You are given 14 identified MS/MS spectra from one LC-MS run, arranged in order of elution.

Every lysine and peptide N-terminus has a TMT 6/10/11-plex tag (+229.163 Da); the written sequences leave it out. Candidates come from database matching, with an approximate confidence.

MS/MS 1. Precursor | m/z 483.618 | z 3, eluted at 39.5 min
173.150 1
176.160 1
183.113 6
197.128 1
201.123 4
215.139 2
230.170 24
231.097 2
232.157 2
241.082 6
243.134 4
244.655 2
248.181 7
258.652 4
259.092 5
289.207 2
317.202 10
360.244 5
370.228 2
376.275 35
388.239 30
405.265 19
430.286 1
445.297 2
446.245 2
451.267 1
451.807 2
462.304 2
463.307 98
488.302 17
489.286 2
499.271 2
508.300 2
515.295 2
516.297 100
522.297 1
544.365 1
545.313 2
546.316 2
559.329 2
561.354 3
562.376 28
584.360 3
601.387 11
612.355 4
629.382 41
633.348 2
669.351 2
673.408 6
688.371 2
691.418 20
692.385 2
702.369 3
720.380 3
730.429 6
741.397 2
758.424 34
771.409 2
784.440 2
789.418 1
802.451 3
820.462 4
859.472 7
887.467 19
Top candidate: SAQLEEVSK, 0.99
Modifications: only the fixed ones; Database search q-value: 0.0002; Observed mass: 1447.832 Da
Marked peaks: {"516.297": "b3", "463.307": "y2", "629.382": "b4", "376.275": "y1", "758.424": "b5", "388.239": "b2", "562.376": "y3", "230.170": "tag ion", "691.418": "y4", "887.467": "b6", "488.302": "a3", "601.387": "a4", "317.202": "b1", "859.472": "a6", "730.429": "a5", "241.082": "internal EE-H2O", "673.408": "y4-H2O", "360.244": "a2", "259.092": "internal EE", "243.134": "internal LE", "612.355": "b4-NH3", "820.462": "y5", "802.451": "y5-H2O", "289.207": "a1", "445.297": "y2-H2O", "215.139": "internal LE-CO", "232.157": "y2++", "741.397": "b5-NH3", "231.097": "internal EE-CO", "370.228": "b2-H2O", "499.271": "b3-NH3", "522.297": "y7-H2O++", "544.365": "y3-H2O"}

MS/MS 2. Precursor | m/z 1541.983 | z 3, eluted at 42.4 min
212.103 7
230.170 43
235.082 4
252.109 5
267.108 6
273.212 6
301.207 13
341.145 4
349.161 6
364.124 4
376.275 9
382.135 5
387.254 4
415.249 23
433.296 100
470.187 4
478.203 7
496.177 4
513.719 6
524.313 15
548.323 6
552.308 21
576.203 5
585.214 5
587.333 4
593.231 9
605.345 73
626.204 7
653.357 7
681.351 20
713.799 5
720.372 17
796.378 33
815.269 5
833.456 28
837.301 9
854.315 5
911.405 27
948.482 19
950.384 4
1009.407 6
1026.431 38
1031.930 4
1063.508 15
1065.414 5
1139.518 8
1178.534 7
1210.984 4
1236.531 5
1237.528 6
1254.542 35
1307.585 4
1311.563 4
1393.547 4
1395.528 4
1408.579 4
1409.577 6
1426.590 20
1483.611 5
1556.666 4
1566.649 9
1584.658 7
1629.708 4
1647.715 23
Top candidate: ANHEDDDLDGDGTPNHEDEDLDGDGVPNEEDDDLDGDGK, 0.99
Modifications: only the fixed ones; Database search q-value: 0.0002; Observed mass: 4622.927 Da
Marked peaks: {"433.296": "y2", "605.345": "y4", "230.170": "tag ion", "1026.431": "b7", "1254.542": "b9", "796.378": "b5", "833.456": "y6", "911.405": "b6", "1647.715": "y13", "415.249": "b2", "552.308": "b3", "1426.590": "b11", "681.351": "b4", "948.482": "y7", "720.372": "y5", "1063.508": "y8", "524.313": "a3", "301.207": "b1", "593.231": "internal PNHED", "1566.649": "b13-H2O", "376.275": "y1", "1139.518": "b8", "1584.658": "b13", "1178.534": "y9", "478.203": "internal PNHE", "212.103": "internal PN", "653.357": "a4", "273.212": "a1", "267.108": "internal HE", "349.161": "internal PNH", "1237.528": "b9-H2O isotope", "1409.577": "b11-H2O isotope", "1009.407": "b7-NH3", "548.323": "y3", "513.719": "b7++", "382.135": "internal HED", "1236.531": "b9-H2O", "1483.611": "b12", "713.799": "b11++", "252.109": "internal NH", "585.214": "internal PNEED", "1311.563": "b10", "1556.666": "a13", "387.254": "a2", "341.145": "internal PNE", "1307.585": "y10", "1629.708": "y13-H2O", "364.124": "internal HED-H2O", "496.177": "internal NHED", "470.187": "internal PNEE", "1210.984": "b20++", "587.333": "y4-H2O", "1408.579": "b11-H2O"}

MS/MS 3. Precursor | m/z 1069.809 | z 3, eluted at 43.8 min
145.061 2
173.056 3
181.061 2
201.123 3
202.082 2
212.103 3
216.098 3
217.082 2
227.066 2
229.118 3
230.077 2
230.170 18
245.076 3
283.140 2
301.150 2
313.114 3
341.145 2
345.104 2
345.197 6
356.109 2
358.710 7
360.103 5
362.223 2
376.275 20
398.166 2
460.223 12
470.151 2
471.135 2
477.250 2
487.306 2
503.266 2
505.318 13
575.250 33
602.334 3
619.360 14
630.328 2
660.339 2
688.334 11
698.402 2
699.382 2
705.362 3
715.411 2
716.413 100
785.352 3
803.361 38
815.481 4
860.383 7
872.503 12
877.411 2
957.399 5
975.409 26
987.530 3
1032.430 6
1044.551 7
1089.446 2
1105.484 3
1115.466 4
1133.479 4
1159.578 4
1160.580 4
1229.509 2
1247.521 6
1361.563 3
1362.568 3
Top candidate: DDDLDGDGTNNSQDEDLDGDGVPNEK, 0.99
Modifications: only the fixed ones; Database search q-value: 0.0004; Observed mass: 3206.405 Da
Marked peaks: {"716.413": "y4", "803.361": "b5", "575.250": "b3", "975.409": "b7", "376.275": "y1", "230.170": "tag ion", "619.360": "y3", "505.318": "y2", "460.223": "b2", "872.503": "y6", "688.334": "b4", "1044.551": "y8", "860.383": "b6", "358.710": "y4++", "1032.430": "b8", "345.197": "b1", "1247.521": "b10", "360.103": "internal DED", "957.399": "b7-H2O", "1133.479": "b9", "815.481": "y5", "1115.466": "b9-H2O", "1159.578": "y9", "1160.580": "y9 isotope", "212.103": "internal PN", "245.076": "internal DE", "602.334": "y3-NH3", "987.530": "y7", "1362.568": "b11 isotope", "216.098": "internal TN", "201.123": "internal DL-CO", "1361.563": "b11", "1105.484": "a9", "785.352": "b5-H2O", "229.118": "internal DL", "173.056": "internal DG", "345.104": "internal DGDG", "699.382": "y4-NH3", "227.066": "internal DE-H2O", "698.402": "y4-H2O", "1229.509": "b10-H2O", "487.306": "y2-H2O", "660.339": "a4", "341.145": "internal PNE", "230.077": "internal GDG", "217.082": "internal DE-CO", "145.061": "internal DG-CO", "202.082": "internal NS"}

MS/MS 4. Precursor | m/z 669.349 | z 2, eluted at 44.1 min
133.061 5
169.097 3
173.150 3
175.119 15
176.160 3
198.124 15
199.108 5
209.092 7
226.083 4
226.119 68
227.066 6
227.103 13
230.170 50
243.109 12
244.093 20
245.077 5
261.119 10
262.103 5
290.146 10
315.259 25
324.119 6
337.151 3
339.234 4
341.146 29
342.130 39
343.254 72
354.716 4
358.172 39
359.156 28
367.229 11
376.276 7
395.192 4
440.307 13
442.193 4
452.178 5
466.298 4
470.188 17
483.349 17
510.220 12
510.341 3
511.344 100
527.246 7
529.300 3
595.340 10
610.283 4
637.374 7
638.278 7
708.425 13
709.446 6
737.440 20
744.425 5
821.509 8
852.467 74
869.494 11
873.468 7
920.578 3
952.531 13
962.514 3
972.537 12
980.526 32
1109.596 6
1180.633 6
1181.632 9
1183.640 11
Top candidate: LPAPEDQPQN, 0.99
Modifications: only the fixed ones; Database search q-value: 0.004; Observed mass: 1336.683 Da
Marked peaks: {"511.344": "b3", "852.467": "b6", "343.254": "b1", "226.119": "internal QP", "230.170": "tag ion", "342.130": "internal PED", "358.172": "y3", "980.526": "b7", "341.146": "y3-NH3", "315.259": "a1", "244.093": "y2-NH3", "737.440": "b5", "470.188": "internal PEDQ", "483.349": "a3", "198.124": "internal QP-CO", "952.531": "a7", "227.103": "internal PE", "440.307": "b2", "510.220": "internal PAPED", "243.109": "y2-H2O", "261.119": "y2", "638.278": "internal PAPEDQ", "209.092": "internal PE-H2O", "324.119": "internal PED-H2O", "227.066": "internal ED-H2O", "709.446": "a5", "245.077": "internal ED", "199.108": "internal PE-CO", "133.061": "y1", "395.192": "internal PAPE", "169.097": "internal PA", "962.514": "b7-H2O"}

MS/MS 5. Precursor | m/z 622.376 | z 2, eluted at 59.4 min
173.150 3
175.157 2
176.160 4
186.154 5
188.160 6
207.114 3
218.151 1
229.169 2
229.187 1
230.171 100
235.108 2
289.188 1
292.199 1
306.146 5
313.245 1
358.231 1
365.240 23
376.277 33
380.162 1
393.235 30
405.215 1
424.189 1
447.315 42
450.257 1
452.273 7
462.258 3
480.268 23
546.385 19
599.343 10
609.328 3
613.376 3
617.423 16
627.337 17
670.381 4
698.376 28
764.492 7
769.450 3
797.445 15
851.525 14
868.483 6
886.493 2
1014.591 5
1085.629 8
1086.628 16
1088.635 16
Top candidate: YSFAVAK, 0.99
Modifications: only the fixed ones; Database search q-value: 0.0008; Observed mass: 1242.737 Da
Marked peaks: {"230.171": "tag ion", "447.315": "y2", "376.277": "y1", "393.235": "b1", "698.376": "b4", "480.268": "b2", "365.240": "a1", "546.385": "y3", "627.337": "b3", "617.423": "y4", "797.445": "b5", "851.525": "y6", "599.343": "a3", "452.273": "a2", "764.492": "y5", "868.483": "b6", "306.146": "internal SFA", "670.381": "a4", "609.328": "b3-H2O", "769.450": "a5", "207.114": "internal SF-CO", "613.376": "prec-H2O++", "462.258": "b2-H2O", "235.108": "internal SF", "405.215": "internal SFAV"}

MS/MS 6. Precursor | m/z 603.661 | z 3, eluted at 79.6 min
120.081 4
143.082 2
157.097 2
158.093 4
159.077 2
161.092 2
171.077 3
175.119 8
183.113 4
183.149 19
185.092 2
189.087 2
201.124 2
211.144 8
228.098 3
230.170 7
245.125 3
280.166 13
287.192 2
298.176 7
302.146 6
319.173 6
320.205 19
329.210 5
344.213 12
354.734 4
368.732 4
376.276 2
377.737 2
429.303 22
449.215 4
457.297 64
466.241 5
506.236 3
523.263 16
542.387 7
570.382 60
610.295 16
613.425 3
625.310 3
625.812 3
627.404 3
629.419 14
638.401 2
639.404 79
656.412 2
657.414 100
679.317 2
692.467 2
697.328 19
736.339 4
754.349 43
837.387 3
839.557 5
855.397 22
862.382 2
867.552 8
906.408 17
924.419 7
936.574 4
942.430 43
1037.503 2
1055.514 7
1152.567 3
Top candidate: GGILSPLSTGSSGFGSR, 0.99
Modifications: only the fixed ones; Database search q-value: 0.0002; Observed mass: 1807.961 Da
Marked peaks: {"657.414": "b5", "639.404": "b5-H2O", "457.297": "b3", "570.382": "b4", "754.349": "y8", "942.430": "y10", "429.303": "a3", "855.397": "y9", "183.149": "internal PL-CO", "697.328": "y7", "610.295": "y6", "523.263": "y5", "629.419": "a5", "280.166": "internal LSP-H2O", "344.213": "b2", "867.552": "b7", "175.119": "y1", "211.144": "internal PL", "542.387": "a4", "1055.514": "y11", "298.176": "internal LSP", "924.419": "y10-H2O", "230.170": "tag ion", "319.173": "y3", "302.146": "y3-NH3", "466.241": "y4", "839.557": "a7", "120.081": "imm F", "736.339": "y8-H2O", "158.093": "y1-NH3", "183.113": "internal LS-H2O", "936.574": "b8-H2O", "449.215": "y4-NH3", "171.077": "internal ST-H2O", "837.387": "y9-H2O", "506.236": "y5-NH3", "245.125": "y2-NH3", "1152.567": "y12", "157.097": "internal SP-CO", "185.092": "internal SP", "201.124": "internal LS", "189.087": "internal ST", "679.317": "y7-H2O", "161.092": "internal ST-CO", "159.077": "internal TG", "1037.503": "y11-H2O", "287.192": "b1"}

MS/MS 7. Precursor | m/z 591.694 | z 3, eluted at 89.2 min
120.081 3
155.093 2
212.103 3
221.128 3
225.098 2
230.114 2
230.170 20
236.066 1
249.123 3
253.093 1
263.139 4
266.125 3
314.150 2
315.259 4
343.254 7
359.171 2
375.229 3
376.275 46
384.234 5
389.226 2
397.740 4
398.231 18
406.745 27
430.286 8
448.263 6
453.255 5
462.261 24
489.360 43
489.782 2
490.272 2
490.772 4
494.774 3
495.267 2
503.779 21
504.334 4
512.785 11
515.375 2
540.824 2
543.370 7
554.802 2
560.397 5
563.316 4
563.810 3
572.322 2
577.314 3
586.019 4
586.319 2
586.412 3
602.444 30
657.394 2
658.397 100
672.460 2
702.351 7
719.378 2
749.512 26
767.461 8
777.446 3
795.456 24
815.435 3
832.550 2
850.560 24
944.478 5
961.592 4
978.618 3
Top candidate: ISLDHQTFLIK, 0.99
Modifications: only the fixed ones; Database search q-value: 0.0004; Observed mass: 1772.060 Da
Marked peaks: {"658.397": "b4", "376.275": "y1", "489.360": "y2", "602.444": "y3", "749.512": "y4", "850.560": "y5", "462.261": "b6++", "795.456": "b5", "503.779": "b7-H2O++", "230.170": "tag ion", "398.231": "b5++", "512.785": "b7++", "767.461": "a5", "430.286": "b2", "343.254": "b1", "543.370": "b3", "453.255": "b6-H2O++", "315.259": "a1", "586.019": "prec-NH3+++", "961.592": "y6-NH3", "249.123": "internal TF", "777.446": "b5-H2O", "266.125": "internal HQ", "120.081": "imm F", "978.618": "y6", "212.103": "internal QT-H2O", "577.314": "b8-H2O++", "221.128": "internal TF-CO", "515.375": "a3", "586.319": "b8++", "389.226": "b5-H2O++", "230.114": "internal QT", "832.550": "y5-H2O", "225.098": "internal DH-CO", "253.093": "internal DH"}

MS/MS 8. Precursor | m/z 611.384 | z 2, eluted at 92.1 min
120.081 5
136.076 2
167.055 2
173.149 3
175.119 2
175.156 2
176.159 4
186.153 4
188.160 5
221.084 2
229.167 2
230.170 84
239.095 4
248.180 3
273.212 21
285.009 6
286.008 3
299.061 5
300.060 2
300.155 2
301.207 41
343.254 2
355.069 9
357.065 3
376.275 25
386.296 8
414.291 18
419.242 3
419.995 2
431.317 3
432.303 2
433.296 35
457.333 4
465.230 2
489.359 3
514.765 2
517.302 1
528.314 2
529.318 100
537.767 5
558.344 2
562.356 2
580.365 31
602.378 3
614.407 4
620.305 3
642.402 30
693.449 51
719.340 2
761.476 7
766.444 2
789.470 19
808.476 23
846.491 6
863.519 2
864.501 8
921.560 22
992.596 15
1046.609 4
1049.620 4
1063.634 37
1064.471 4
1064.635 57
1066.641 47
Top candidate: ALDLFGK, 0.99
Modifications: only the fixed ones; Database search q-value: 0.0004; Observed mass: 1220.753 Da
Marked peaks: {"529.318": "b3", "230.170": "tag ion", "693.449": "y4", "301.207": "b1", "433.296": "y2", "580.365": "y3", "642.402": "b4", "376.275": "y1", "808.476": "y5", "921.560": "y6", "273.212": "a1", "789.470": "b5", "414.291": "b2", "386.296": "a2", "761.476": "a5", "846.491": "b6", "120.081": "imm F", "614.407": "a4", "602.378": "prec-H2O++", "562.356": "y3-H2O"}

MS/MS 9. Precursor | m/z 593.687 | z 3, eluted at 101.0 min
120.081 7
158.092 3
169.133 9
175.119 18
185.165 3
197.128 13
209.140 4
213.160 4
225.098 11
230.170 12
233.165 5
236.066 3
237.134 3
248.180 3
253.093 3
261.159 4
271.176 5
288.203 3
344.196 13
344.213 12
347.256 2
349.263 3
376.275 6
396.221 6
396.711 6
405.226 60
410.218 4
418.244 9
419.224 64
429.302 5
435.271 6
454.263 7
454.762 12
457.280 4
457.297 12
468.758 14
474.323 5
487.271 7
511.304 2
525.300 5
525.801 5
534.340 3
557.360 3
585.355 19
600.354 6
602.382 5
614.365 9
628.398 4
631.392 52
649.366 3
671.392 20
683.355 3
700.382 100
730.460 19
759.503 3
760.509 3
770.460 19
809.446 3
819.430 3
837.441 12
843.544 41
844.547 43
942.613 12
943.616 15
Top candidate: NLQDHVLVPVFLR, 0.99
Modifications: only the fixed ones; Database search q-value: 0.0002; Observed mass: 1778.039 Da
Marked peaks: {"700.382": "b4", "419.224": "b5++", "631.392": "y5", "844.547": "y7 isotope", "843.544": "y7", "585.355": "b3", "730.460": "y6", "175.119": "y1", "943.616": "y8 isotope", "468.758": "b6++", "344.196": "internal PVF", "197.128": "internal VP", "942.613": "y8", "457.297": "b2", "344.213": "b1", "837.441": "b5", "230.170": "tag ion", "225.098": "internal DH-CO", "418.244": "y3-NH3", "614.365": "y5-NH3", "169.133": "internal VP-CO", "120.081": "imm F", "435.271": "y3", "525.801": "b7++ isotope", "429.302": "a2", "525.300": "b7++", "233.165": "internal FL-CO", "271.176": "y2-NH3", "261.159": "internal FL", "457.280": "internal PVFL", "213.160": "internal VL", "209.140": "internal HV-CO", "410.218": "b5-H2O++", "683.355": "b4-NH3", "185.165": "internal VL-CO", "534.340": "y4", "819.430": "b5-H2O", "158.092": "y1-NH3", "809.446": "a5", "237.134": "internal HV", "557.360": "a3", "253.093": "internal DH", "288.203": "y2"}

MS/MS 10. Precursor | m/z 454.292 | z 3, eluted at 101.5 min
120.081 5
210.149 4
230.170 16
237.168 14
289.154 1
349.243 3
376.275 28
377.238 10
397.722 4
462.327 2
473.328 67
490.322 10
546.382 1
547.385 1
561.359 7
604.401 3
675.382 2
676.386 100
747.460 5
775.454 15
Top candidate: FIADVIPK, 0.99
Modifications: only the fixed ones; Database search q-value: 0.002; Observed mass: 1359.854 Da
Marked peaks: {"676.386": "b4", "473.328": "y2", "376.275": "y1", "230.170": "tag ion", "775.454": "b5", "237.168": "y2++", "377.238": "b1", "490.322": "b2", "561.359": "b3", "120.081": "imm F", "747.460": "a5", "349.243": "a1", "462.327": "a2"}

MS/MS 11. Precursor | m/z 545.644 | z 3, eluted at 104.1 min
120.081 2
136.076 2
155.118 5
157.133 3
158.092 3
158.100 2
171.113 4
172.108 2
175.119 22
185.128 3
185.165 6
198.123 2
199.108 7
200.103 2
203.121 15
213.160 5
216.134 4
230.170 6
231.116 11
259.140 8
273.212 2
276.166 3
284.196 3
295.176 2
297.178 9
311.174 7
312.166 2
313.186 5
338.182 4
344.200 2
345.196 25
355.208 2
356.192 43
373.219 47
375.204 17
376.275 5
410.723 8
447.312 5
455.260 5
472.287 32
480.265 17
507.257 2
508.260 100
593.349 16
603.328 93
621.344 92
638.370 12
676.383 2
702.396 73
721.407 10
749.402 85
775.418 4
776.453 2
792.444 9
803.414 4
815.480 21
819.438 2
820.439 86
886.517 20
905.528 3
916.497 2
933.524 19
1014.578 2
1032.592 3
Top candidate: DYIQALVMVPTR, 0.99
Modifications: only the fixed ones; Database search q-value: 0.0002; Observed mass: 1633.910 Da
Marked peaks: {"508.260": "b2", "603.328": "y5", "621.344": "b3", "820.439": "b5", "749.402": "b4", "702.396": "y6", "373.219": "y3", "356.192": "y3-NH3", "472.287": "y4", "345.196": "b1", "175.119": "y1", "815.480": "y7", "886.517": "y8", "933.524": "b6", "480.265": "a2", "593.349": "a3", "203.121": "internal VM-CO", "231.116": "internal VM", "721.407": "a4", "792.444": "a5", "259.140": "y2-NH3", "199.108": "internal PT", "230.170": "tag ion", "185.165": "internal LV-CO", "213.160": "internal LV", "313.186": "internal IQA", "455.260": "y4-NH3", "803.414": "b5-NH3", "171.113": "internal PT-CO", "1032.592": "b7", "284.196": "internal ALV", "158.092": "y1-NH3", "905.528": "a6", "185.128": "internal AL", "157.133": "internal AL-CO", "276.166": "y2", "136.076": "imm Y", "916.497": "b6-NH3", "200.103": "internal QA", "1014.578": "y9", "344.200": "internal LVM", "172.108": "internal QA-CO", "355.208": "y3-H2O"}

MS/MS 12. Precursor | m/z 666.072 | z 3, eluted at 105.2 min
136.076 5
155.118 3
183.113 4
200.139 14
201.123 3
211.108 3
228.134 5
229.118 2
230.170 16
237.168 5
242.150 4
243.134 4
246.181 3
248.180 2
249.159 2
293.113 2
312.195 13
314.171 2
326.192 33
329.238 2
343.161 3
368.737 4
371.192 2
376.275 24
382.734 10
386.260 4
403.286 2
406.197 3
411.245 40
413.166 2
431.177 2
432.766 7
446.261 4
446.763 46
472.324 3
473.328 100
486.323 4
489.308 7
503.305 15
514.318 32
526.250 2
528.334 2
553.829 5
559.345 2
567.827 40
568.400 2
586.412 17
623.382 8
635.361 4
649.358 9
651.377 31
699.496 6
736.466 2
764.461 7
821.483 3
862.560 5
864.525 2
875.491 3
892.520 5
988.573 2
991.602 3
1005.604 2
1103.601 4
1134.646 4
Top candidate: VGQHIGALEYLLPK, 0.99
Modifications: only the fixed ones; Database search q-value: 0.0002; Observed mass: 1995.194 Da
Marked peaks: {"473.328": "y2", "446.763": "b7++", "567.827": "b9++", "411.245": "b6++", "326.192": "b4++", "514.318": "b3", "651.377": "b4", "376.275": "y1", "586.412": "y3", "230.170": "tag ion", "503.305": "b8++", "382.734": "b5++", "649.358": "b10++", "623.382": "a4", "764.461": "b5", "699.496": "y4", "892.520": "b7", "237.168": "y2++", "136.076": "imm Y", "862.560": "y5", "486.323": "a3", "1134.646": "b9", "243.134": "internal LE", "242.150": "internal IGA", "386.260": "b2", "821.483": "b6", "991.602": "y6", "406.197": "internal LEY", "875.491": "b7-NH3", "1005.604": "b8", "293.113": "internal EY", "736.466": "a5", "864.525": "a7", "329.238": "b1", "314.171": "internal ALE", "988.573": "b8-NH3", "568.400": "y3-H2O", "371.192": "internal GALE"}

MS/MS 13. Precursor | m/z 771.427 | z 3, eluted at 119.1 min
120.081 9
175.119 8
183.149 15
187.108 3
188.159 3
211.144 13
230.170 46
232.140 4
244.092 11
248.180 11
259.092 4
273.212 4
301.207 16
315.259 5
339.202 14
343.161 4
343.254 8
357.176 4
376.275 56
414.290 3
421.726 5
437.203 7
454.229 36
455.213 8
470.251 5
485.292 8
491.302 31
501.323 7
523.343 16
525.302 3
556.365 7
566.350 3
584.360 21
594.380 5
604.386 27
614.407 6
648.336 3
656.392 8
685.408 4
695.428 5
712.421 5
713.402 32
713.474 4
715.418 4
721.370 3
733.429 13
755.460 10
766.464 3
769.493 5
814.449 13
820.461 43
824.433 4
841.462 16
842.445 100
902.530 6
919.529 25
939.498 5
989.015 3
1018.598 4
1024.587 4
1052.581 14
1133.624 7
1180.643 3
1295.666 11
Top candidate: APSVQEPLQDVVSELDK, 0.99
Modifications: only the fixed ones; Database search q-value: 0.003; Observed mass: 2311.259 Da
Marked peaks: {"376.275": "y1", "230.170": "tag ion", "820.461": "y5", "454.229": "internal VQEP", "491.302": "y2", "604.386": "y3", "919.529": "y6", "584.360": "b4", "301.207": "b1", "841.462": "b6", "339.202": "internal PLQ", "733.429": "y4", "485.292": "b3", "556.365": "a4", "1133.624": "y8", "712.421": "b5", "273.212": "a1", "343.161": "internal QDV", "1018.598": "y7", "824.433": "b6-NH3", "357.176": "internal VQE", "715.418": "y4-H2O", "566.350": "b4-H2O"}

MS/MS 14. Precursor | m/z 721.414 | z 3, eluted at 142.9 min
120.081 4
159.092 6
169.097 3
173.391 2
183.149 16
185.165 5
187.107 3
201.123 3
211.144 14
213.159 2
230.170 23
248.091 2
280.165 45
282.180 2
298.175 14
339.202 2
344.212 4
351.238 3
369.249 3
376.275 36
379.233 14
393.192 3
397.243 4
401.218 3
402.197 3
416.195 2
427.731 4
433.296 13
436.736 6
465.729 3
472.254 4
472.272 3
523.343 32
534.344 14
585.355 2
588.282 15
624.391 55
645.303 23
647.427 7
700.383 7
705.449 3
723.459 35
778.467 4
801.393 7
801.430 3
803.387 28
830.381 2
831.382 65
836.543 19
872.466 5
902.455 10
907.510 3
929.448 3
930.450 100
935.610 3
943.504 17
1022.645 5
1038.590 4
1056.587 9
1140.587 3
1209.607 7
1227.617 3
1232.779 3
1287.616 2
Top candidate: NEDGWVPLSVLVTFK, 0.99
Modifications: only the fixed ones; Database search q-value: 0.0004; Observed mass: 2161.220 Da
Marked peaks: {"930.450": "b6", "831.382": "b5", "624.391": "y3", "280.165": "internal PLS-H2O", "376.275": "y1", "723.459": "y4", "523.343": "y2", "803.387": "a5", "230.170": "tag ion", "645.303": "b4", "836.543": "y5", "183.149": "internal PL-CO", "588.282": "b3", "211.144": "internal PL", "298.175": "internal PLS", "902.455": "a6", "1209.607": "b9-H2O", "159.092": "imm W", "185.165": "internal VL-CO", "1022.645": "y7", "397.243": "internal VPLS", "344.212": "b1", "120.081": "imm F", "935.610": "y6", "201.123": "internal LS", "169.097": "internal SV-H2O", "1227.617": "b9", "187.107": "internal SV", "705.449": "y4-H2O", "1140.587": "b8", "1232.779": "y9", "213.159": "internal VL"}

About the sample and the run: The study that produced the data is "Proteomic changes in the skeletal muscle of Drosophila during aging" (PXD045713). Derived from Drosophila melanogaster. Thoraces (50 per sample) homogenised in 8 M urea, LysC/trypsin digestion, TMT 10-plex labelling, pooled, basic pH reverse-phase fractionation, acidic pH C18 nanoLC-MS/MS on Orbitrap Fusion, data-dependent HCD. The sample: run type: fraction series; strain: w1118; material: thorax (skeletal muscle), male; mixed conditions: age 1 week and 8 weeks; fraction: 8. Peptides were produced with trypsin as the protease. Instrument: Orbitrap Fusion (fragmentation by HCD).